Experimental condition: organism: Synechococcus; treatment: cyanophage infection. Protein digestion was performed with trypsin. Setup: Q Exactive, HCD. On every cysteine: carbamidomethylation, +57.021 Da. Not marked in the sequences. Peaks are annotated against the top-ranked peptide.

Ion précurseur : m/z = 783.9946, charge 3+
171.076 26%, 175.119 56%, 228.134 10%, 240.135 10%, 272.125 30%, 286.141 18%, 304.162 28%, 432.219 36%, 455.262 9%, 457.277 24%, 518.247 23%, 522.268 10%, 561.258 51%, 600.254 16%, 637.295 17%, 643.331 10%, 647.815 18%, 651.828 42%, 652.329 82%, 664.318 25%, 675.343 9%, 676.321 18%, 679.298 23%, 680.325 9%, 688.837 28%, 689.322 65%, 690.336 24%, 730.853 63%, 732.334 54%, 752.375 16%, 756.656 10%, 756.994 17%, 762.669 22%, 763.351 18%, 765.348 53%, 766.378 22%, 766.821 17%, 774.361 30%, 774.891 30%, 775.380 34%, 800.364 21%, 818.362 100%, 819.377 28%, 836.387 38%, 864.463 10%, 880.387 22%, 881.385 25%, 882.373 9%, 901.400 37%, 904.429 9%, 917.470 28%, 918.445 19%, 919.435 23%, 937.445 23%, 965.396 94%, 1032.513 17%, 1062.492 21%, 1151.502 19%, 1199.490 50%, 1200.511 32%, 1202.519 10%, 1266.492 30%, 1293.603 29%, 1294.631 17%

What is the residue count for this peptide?
It has 20 residues.

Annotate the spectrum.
{"175.119": "y1+", "304.162": "y2+", "432.219": "y3+", "561.258": "y4+", "689.322": "y5+", "818.362": "y6+", "965.396": "y7+", "1266.492": "y9+", "286.141": "b3+", "522.268": "b5+", "637.295": "b6+", "765.348": "b8+", "836.387": "b9+", "937.445": "b10+", "1199.490": "b12+", "600.254": "b12++", "766.821": "b14++", "272.125": "y4-H2O++", "800.364": "y6-H2O+", "901.400": "y7-CH4SO+", "919.435": "b10-H2O+"}

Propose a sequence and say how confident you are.
1. VGEVHDGAATM[+15.9949]DWM[+15.9949]EQEQER (confidence 0.99)